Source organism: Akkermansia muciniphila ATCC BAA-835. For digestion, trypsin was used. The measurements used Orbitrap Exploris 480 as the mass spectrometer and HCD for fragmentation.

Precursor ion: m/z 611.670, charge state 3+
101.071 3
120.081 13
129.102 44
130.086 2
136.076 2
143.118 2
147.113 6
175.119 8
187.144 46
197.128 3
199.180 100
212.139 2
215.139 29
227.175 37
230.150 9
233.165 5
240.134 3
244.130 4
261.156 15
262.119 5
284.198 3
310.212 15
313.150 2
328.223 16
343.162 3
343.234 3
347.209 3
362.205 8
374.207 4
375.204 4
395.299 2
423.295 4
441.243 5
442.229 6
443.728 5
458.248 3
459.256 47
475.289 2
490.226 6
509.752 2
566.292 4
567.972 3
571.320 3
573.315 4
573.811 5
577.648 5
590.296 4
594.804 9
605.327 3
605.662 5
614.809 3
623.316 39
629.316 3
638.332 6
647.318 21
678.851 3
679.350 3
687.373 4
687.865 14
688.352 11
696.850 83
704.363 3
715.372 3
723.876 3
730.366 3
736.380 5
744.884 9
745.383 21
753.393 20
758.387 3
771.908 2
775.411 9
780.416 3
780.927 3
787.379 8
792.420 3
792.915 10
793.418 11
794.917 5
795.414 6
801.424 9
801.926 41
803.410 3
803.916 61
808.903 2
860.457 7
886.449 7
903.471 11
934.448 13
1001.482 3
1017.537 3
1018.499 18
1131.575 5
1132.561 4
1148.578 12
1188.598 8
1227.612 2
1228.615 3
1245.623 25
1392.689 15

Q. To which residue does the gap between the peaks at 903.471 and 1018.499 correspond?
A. The residue matching the gap of 115.028 is aspartate (D), residue mass 115.027.

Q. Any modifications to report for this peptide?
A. The answer is no.

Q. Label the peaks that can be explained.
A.
199.180  a2
696.850  y13²⁺
803.916  y15²⁺
459.256  y4
187.144  IT-CO internal
129.102  y1-H2O
623.316  y12²⁺
227.175  b2
215.139  IT internal
1245.623  y12
647.318  y6
753.393  y14²⁺
1018.499  y9
328.223  b3
1392.689  y13
310.212  b3-H2O
261.156  y2
120.081  Imm-F
903.471  y8
775.411  y7
594.804  y11²⁺
744.884  y14-NH3²⁺
362.205  y3
1188.598  y11
860.457  y16²⁺
886.449  y8-NH3
442.229  y4-NH3
795.414  y15-H2O²⁺ M+1
147.113  y1
443.728  y8-NH3²⁺
262.119  FGG internal
605.662  prec-H2O³⁺
1131.575  y10
441.243  y4-H2O
794.917  y15-H2O²⁺
590.296  y5
423.295  b4-H2O
566.292  y10²⁺
375.204  LFGG internal
244.130  y2-NH3
1228.615  y12-H2O M+1
197.128  IT-H2O internal
343.162  GGLD internal
101.071  Imm-Q
758.387  y7-NH3
130.086  y1-NH3
475.289  ITLF internal
1227.612  y12-H2O
313.150  PTN internal
509.752  y9²⁺

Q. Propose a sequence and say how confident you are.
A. IITLFGGLDQKGMPTNK
Match confidence: 99%

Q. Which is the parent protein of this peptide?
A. Uncharacterized protein (Amuc_0174, B2ULX4), residues 115 to 131.

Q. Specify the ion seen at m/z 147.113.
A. The ion observed at m/z 147.113 is y1. It represents the last residue (K), charge 1+.

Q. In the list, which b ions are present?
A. b2 and b3.

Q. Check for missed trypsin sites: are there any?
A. The sequence shows 1: after K11.